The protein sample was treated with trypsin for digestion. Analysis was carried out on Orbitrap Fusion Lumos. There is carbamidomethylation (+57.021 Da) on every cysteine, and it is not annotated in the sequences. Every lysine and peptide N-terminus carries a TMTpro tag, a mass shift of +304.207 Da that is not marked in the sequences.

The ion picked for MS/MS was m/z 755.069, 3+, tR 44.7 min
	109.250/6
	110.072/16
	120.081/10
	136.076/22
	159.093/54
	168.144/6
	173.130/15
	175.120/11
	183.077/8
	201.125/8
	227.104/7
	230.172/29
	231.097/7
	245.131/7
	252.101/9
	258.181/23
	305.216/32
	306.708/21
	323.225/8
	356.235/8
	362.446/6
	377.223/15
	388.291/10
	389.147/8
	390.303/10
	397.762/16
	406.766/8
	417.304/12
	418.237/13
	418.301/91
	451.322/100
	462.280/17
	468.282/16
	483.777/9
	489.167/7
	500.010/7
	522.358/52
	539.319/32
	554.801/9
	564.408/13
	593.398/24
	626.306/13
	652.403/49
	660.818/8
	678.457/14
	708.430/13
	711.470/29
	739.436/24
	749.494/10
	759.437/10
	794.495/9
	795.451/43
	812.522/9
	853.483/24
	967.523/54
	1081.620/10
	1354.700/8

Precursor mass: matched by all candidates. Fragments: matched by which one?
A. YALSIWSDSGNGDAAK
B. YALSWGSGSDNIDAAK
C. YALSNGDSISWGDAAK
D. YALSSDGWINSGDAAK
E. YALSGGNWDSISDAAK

Option: E; peptide: YALSGGNWDSISDAAK. Matched b and y ions by option: 8 for A, 8 for B, 9 for C, 8 for D and 11 for E.

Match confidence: firm
Matched peaks: 451.322 = y1 +K | 522.358 = y2 +A | 593.398 = y3 +A | 708.430 = y4 +D | 795.451 = y5 +S | 468.282 = b1 +Y | 539.319 = b2 +A | 652.403 = b3 +L | 739.436 = b4 +S | 853.483 = b6 +GG | 967.523 = b7 +N | 173.130 = LS-CO internal | 201.125 = LS internal | 389.147 = WDS internal | 136.076 = Y immonium | 159.093 = W immonium | 305.216 = cleaved tag